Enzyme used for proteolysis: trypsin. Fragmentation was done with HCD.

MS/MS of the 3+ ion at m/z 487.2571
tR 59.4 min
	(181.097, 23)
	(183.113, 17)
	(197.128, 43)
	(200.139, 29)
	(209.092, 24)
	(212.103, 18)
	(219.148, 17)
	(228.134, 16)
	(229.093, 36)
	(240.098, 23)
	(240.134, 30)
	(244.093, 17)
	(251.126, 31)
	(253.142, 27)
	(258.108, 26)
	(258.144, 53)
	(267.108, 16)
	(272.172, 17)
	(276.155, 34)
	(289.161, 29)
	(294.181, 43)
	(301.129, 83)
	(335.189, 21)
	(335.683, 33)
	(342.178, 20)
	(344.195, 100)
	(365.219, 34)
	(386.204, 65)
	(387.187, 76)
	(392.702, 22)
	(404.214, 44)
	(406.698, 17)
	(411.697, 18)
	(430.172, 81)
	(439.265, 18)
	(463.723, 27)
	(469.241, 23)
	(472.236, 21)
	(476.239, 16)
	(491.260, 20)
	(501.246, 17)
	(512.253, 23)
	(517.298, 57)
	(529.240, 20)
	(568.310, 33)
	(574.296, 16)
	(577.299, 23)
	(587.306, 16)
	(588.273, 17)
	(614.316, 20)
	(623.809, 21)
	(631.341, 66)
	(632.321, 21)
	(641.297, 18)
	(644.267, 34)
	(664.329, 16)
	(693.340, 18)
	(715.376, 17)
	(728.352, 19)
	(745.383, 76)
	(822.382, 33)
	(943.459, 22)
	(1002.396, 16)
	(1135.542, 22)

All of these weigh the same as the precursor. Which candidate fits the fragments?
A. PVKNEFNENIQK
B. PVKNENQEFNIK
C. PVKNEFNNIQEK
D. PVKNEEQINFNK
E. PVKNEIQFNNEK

C, sequence PVKNEFNNIQEK. Matched b and y ions by option: 8 for A, 5 for B, 13 for C, 5 for D and 6 for E.

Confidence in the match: very strong, 99%
Peak identities: 197.128: b2 | 258.144: y2-H2O | 276.155: y2 | 342.178: internal NNI | 386.204: y3-H2O | 387.187: y3-NH3 | 404.214: y3 | 406.698: b7-NH3^2 | 439.265: b4 | 463.723: b8-NH3^2 | 472.236: b8^2 | 517.298: y4 | 568.310: b5 | 614.316: y5-NH3 | 623.809: y10-NH3^2 | 631.341: y5 | 632.321: y10^2 | 715.376: b6 | 728.352: y6-NH3 | 745.383: y6 | 943.459: b8 | 1135.542: y9